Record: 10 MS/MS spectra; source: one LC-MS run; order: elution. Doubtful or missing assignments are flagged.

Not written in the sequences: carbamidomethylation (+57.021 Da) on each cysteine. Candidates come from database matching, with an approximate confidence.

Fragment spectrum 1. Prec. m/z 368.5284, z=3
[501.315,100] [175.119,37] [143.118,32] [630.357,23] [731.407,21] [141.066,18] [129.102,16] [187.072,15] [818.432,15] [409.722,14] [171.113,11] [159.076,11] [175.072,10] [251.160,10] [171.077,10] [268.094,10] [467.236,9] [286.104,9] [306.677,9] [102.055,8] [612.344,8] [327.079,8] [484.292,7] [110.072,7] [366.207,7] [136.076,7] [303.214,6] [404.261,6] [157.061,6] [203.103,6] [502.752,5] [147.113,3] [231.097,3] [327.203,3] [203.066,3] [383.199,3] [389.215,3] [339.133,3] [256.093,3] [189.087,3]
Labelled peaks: 102.055 = imm. E | 143.118 = a2 | 159.076 = internal-AD-CO | 171.077 = internal-ST-H2O | 171.113 = b2 | 175.072 = internal-DS-CO | 175.119 = y1 | 187.072 = internal-AD | 189.087 = internal-ST | 203.066 = internal-DS | 203.103 = internal-TE-CO | 231.097 = internal-TE | 251.160 = y4^2+ | 303.214 = y2 | 306.677 = y5-H2O^2+ | 327.203 = internal-PTK | 366.207 = y6^2+ | 404.261 = y3 | 409.722 = y7^2+ | 467.236 = y8^2+ | 484.292 = y4-NH3 | 501.315 = y4 | 502.752 = y9^2+ | 612.344 = y5-H2O | 630.357 = y5 | 731.407 = y6 | 818.432 = y7
Peptide call: VADSTEPTKR
Estimated confidence: firm

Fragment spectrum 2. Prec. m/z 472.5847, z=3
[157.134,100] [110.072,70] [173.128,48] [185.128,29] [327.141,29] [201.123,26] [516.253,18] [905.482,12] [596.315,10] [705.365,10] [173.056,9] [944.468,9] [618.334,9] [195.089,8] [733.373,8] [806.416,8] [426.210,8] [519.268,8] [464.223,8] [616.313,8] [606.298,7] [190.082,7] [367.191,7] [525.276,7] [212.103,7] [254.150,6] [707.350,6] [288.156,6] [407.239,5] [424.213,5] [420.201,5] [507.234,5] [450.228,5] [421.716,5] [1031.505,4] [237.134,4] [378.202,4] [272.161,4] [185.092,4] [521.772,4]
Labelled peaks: 110.072 = imm. H | 157.134 = a2 | 173.056 = y2-NH3 | 173.128 = internal-LS-CO | 185.092 = internal-SP | 185.128 = b2 | 190.082 = y2 | 195.089 = internal-HG | 201.123 = internal-LS | 212.103 = internal-PN | 237.134 = internal-VH | 254.150 = b3-H2O | 272.161 = b3 | 288.156 = internal-SLS | 327.141 = y3 | 367.191 = y7^2+ | 407.239 = internal-HAVV | 420.201 = internal-PNHA | 424.213 = y8^2+ | 426.210 = y4 | 464.223 = y9-NH3^2+ | 516.253 = y10^2+ | 519.268 = internal-PNHAV | 525.276 = y5 | 596.315 = y6 | 616.313 = y12^2+ | 618.334 = internal-PNHAVV | 733.373 = y7 | 944.468 = y9 | 1031.505 = y10
Peptide call: ALSLSPNHAVVHGN
Estimated confidence: firm

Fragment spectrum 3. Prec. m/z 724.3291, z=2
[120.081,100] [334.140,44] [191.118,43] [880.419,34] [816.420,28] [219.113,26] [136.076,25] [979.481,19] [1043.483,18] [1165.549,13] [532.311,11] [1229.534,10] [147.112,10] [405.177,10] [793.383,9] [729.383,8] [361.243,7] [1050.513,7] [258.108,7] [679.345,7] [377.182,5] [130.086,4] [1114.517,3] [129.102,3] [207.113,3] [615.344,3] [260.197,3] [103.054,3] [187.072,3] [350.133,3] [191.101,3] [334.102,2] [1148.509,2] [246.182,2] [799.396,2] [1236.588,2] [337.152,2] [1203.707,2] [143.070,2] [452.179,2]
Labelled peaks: 120.081 = imm. F | 129.102 = y1-H2O | 130.086 = y1-NH3 | 136.076 = imm. Y | 147.112 = y1 | 187.072 = internal-AD | 191.118 = a2 | 219.113 = b2 | 258.108 = internal-ADA | 260.197 = y2 | 334.140 = b3 | 350.133 = internal-DAY | 361.243 = y3 | 377.182 = a4 | 405.177 = b4 | 532.311 = y5 | 615.344 = y6-CH4SO | 679.345 = y6 | 729.383 = y7-CH4SO | 793.383 = y7 | 816.420 = y8-CH4SO | 880.419 = y8 | 979.481 = y9-CH4SO | 1043.483 = y9 | 1114.517 = y10 | 1165.549 = y11-CH4SO | 1229.534 = y11 | 1236.588 = y12-CH4SO
Peptide call: FADAYSNM[Oxidation]GNTLK
Estimated confidence: firm

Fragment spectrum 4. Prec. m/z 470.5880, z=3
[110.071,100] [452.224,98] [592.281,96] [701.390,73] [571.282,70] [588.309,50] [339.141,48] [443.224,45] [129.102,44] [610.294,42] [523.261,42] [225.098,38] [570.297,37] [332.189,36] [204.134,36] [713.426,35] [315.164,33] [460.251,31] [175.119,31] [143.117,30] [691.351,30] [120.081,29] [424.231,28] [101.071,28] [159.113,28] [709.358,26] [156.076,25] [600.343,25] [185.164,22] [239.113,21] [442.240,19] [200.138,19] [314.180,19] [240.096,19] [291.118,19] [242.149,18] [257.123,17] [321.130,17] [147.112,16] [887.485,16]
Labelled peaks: 101.071 = imm. Q | 110.071 = imm. H | 129.102 = y1-H2O | 147.112 = y1 | 204.134 = y2 | 225.098 = b2 | 242.149 = internal-LQ | 257.123 = internal-QQ | 314.180 = y3-H2O | 315.164 = y3-NH3 | 321.130 = b3-H2O | 332.189 = y3 | 339.141 = b3 | 424.231 = a4 | 442.240 = y4-H2O | 443.224 = y4-NH3 | 452.224 = b4 | 460.251 = y4 | 523.261 = b5 | 571.282 = y5-NH3 | 588.309 = y5 | 592.281 = b6-H2O | 610.294 = b6 | 691.351 = b7-H2O | 701.390 = y6 | 709.358 = b7 | 887.485 = y8
Peptide call: HSNLASVLQQQGK
Estimated confidence: firm

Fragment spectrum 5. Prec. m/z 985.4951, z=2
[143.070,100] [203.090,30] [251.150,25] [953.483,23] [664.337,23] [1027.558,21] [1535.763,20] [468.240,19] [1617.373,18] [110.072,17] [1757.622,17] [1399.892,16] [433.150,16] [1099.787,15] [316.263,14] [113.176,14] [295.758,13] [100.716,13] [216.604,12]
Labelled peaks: 110.072 = imm. H | 251.150 = b2 | 468.240 = y4 | 664.337 = b6 | 1027.558 = b9
Peptide call: IHQDGIHILVNM[Oxidation]N[Deamidated]GYTK
Estimated confidence: tentative

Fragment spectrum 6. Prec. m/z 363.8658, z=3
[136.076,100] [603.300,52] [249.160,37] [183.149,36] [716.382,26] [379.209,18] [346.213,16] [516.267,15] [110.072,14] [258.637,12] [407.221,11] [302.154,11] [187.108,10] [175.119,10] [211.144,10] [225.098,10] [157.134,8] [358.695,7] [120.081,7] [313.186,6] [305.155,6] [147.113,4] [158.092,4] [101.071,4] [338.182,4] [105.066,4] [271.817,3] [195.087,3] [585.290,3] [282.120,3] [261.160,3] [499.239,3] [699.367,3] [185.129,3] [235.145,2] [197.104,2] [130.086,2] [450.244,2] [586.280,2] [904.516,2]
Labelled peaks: 110.072 = imm. H | 120.081 = imm. F | 136.076 = imm. Y | 158.092 = y1-NH3 | 175.119 = y1 | 183.149 = internal-PL-CO | 195.087 = internal-HG | 197.104 = internal-SH-CO | 211.144 = internal-PL | 225.098 = internal-SH | 249.160 = a2 | 258.637 = y4^2+ | 271.817 = y7^3+ | 282.120 = internal-SHG | 302.154 = y5^2+ | 338.182 = internal-LSH | 346.213 = a3 | 358.695 = y6^2+ | 379.209 = y3 | 407.221 = y7^2+ | 499.239 = y4-NH3 | 516.267 = y4 | 585.290 = y5-H2O | 603.300 = y5 | 716.382 = y6
Peptide call: LYPLSHGFR
Estimated confidence: firm

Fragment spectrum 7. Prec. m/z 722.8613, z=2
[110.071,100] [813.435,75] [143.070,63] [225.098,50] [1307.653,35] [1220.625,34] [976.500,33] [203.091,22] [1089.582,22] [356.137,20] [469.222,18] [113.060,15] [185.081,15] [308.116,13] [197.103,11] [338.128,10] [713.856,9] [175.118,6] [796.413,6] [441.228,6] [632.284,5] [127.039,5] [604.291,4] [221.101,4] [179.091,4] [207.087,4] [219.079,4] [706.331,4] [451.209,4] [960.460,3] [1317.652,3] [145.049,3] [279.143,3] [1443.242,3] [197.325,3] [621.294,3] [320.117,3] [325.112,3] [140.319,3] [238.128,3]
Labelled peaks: 110.071 = imm. H | 175.118 = y1 | 197.103 = a2 | 207.087 = b2-H2O | 219.079 = internal-SM | 225.098 = b2 | 338.128 = b3-H2O | 356.137 = b3 | 441.228 = a4 | 451.209 = b4-H2O | 469.222 = b4 | 604.291 = a5 | 632.284 = b5 | 713.856 = p-H2O^2+ | 796.413 = y7-NH3 | 813.435 = y7 | 976.500 = y8 | 1089.582 = y9 | 1220.625 = y10 | 1307.653 = y11
Peptide call: HSMLYPLSHGFR
Estimated confidence: firm

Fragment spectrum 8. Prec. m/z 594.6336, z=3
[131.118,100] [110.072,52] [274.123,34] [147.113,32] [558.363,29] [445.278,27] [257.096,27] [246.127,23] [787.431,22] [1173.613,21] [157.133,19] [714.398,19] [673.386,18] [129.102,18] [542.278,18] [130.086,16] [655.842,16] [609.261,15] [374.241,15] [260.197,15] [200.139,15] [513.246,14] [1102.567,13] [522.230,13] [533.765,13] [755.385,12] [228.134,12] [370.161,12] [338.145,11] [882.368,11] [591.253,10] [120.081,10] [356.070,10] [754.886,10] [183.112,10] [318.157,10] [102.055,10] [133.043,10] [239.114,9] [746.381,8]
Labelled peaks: 110.072 = imm. H | 129.102 = y1-H2O | 130.086 = y1-NH3 | 133.043 = imm. C(cam) | 147.113 = y1 | 200.139 = internal-LN-CO | 228.134 = internal-LN | 239.114 = internal-TH | 246.127 = a2 | 260.197 = y2 | 274.123 = b2 | 374.241 = y3 | 445.278 = y4 | 522.230 = internal-PTHAD | 558.363 = y5 | 609.261 = internal-PTHADS | 655.842 = y12^2+ | 673.386 = y6 | 746.381 = y14-NH3^2+ | 754.886 = y14^2+ | 755.385 = y14^2+ 13C | 787.431 = y7 | 882.368 = b8 | 1102.567 = y10 | 1173.613 = y11
Peptide call: LCPTHADSLNN[Deamidated]LANIK
Estimated confidence: good

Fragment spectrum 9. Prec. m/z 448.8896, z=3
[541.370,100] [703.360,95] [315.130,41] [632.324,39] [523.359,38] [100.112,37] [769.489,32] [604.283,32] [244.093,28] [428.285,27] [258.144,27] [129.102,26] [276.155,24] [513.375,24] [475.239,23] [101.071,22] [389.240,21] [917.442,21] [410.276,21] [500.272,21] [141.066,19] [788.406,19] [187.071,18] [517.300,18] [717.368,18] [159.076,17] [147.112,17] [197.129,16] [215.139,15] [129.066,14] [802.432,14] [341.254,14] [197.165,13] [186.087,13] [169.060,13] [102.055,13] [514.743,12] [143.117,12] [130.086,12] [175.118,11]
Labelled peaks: 101.071 = imm. Q | 102.055 = imm. E | 169.060 = b2-NH3 | 175.118 = y1 | 186.087 = b2 | 475.239 = y3 | 514.743 = y8-H2O^2+ | 604.283 = y4 | 717.368 = y5 | 788.406 = y6 | 917.442 = y7
Peptide call: GQLQ[Deamidated]EAIEHYR
Estimated confidence: fair
Could also be: GQ[Deamidated]LQEAIEHYR [speculative]

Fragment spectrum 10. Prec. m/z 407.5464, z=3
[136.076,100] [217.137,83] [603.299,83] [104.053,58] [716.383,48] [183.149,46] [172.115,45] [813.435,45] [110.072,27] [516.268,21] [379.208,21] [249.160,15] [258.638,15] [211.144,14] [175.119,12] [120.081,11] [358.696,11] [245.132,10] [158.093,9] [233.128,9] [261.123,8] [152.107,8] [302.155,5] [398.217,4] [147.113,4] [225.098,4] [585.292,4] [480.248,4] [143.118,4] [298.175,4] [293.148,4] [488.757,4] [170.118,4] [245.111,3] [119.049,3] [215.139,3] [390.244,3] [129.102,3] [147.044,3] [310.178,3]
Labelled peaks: 104.053 = imm. M | 110.072 = imm. H | 120.081 = imm. F | 136.076 = imm. Y | 158.093 = y1-NH3 | 175.119 = y1 | 183.149 = internal-PL-CO | 211.144 = internal-PL | 217.137 = a2 | 225.098 = internal-SH | 233.128 = internal-YP-CO | 245.132 = b2 | 258.638 = y4^2+ | 261.123 = internal-YP | 293.148 = y5-H2O^2+ | 298.175 = internal-PLS | 302.155 = y5^2+ | 358.696 = y6^2+ | 379.208 = y3 | 398.217 = y7-H2O^2+ | 488.757 = y8^2+ | 516.268 = y4 | 585.292 = y5-H2O | 603.299 = y5 | 716.383 = y6 | 813.435 = y7
Peptide call: MLYPLSHGFR
Estimated confidence: firm

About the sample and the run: Enzymatic digestion was performed using trypsin. The instrument used was Q Exactive.